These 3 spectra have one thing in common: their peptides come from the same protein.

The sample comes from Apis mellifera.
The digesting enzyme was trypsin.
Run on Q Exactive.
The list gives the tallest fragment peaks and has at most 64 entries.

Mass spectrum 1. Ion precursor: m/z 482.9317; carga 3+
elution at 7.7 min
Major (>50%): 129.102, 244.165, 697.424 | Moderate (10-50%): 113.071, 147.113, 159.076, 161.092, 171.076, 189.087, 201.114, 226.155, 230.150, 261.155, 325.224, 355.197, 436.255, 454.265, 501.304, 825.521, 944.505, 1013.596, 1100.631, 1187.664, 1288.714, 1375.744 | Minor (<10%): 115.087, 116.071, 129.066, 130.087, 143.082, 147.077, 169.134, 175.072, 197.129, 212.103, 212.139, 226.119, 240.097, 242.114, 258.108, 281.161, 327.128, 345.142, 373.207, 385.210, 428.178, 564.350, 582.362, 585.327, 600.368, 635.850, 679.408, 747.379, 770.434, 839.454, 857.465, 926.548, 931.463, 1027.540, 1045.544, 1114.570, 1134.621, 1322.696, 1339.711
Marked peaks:
147.113  y1 +K
244.165  y2 +P
373.207  y3 +E
501.304  y4 +K
600.368  y5 +V
697.424  y6 +P
825.521  y7 +K
1013.596  y9 +ST
1100.631  y10 +S
1187.664  y11 +S
1288.714  y12 +T
1375.744  y13 +S
159.076  b2 +AS
129.102  y1-H2O
130.087  y1-NH3
226.155  y2-H2O
355.197  y3-H2O
582.362  y5-H2O
679.408  y6-H2O
585.327  y11-H2O^2
635.850  y12-H2O^2
242.114  b3-H2O
147.077  SS-CO internal
161.092  ST-CO internal
169.134  PV-CO internal
171.076  ST-H2O internal
175.072  SS internal
189.087  ST internal
197.129  PV internal
212.139  TK-H2O internal
230.150  TK internal
325.224  KPV internal
454.265  PVKE internal
Putative peptide: ASTSSSTKPVKEPK [0.99]

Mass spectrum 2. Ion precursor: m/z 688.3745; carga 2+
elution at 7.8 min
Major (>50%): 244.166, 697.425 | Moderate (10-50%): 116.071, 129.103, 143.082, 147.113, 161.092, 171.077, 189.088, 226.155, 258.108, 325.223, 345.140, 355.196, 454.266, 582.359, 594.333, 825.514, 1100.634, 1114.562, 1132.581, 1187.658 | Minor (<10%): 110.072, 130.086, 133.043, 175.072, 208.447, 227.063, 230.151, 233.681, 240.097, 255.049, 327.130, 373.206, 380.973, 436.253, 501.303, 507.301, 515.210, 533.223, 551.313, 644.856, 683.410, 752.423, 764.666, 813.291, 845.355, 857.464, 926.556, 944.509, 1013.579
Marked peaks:
147.113  y1 +K
244.166  y2 +P
373.206  y3 +E
501.303  y4 +K
697.425  y6 +PV
825.514  y7 +K
926.556  y8 +T
507.301  y9^2 +S
1100.634  y10 +S
1187.658  y11 +S
594.333  y11^2
644.856  y12^2 +T
189.088  b2 +ST
1132.581  b11
129.103  y1-H2O
130.086  y1-NH3
226.155  y2-H2O
355.196  y3-H2O
582.359  y5-H2O
171.077  b2-H2O
258.108  b3-H2O
345.140  b4-H2O
533.223  b6-H2O
1114.562  b11-H2O
161.092  a2
175.072  SS internal
230.151  TK internal
325.223  KPV internal
454.266  PVKE internal
551.313  PVKEP internal
Putative peptide: STSSSTKPVKEPK [0.99]

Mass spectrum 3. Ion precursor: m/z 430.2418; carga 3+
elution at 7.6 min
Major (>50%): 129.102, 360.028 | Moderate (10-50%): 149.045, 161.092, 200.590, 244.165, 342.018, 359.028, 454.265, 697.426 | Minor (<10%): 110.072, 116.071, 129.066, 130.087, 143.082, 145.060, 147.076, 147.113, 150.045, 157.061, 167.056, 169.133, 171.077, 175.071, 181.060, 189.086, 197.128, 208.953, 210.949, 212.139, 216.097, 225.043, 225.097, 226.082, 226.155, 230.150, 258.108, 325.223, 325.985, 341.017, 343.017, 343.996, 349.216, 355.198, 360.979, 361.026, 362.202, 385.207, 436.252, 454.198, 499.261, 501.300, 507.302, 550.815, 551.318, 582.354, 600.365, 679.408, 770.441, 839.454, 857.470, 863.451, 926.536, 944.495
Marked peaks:
147.113  y1 +K
244.165  y2 +P
501.300  y4 +KE
600.365  y5 +V
697.426  y6 +P
349.216  y6^2
507.302  y9^2 +STK
550.815  y10^2 +S
189.086  b2 +TS
129.102  y1-H2O
130.087  y1-NH3
226.155  y2-H2O
355.198  y3-H2O
582.354  y5-H2O
679.408  y6-H2O
171.077  b2-H2O
258.108  b3-H2O
161.092  a2
325.223  KPV internal
454.265  PVKE internal
551.318  PVKEP internal
Putative peptide: TSSSTKPVKEPK [0.99]

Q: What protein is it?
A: Uncharacterized protein LOC102656354 (LOC102656354, A0A7M7IJL8).

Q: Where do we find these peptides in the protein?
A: ASTSSSTKPVKEPK (21-34), STSSSTKPVKEPK (22-34), TSSSTKPVKEPK (23-34).

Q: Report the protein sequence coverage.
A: Of the 119 residues in the protein, the peptides cover 14, or 12%.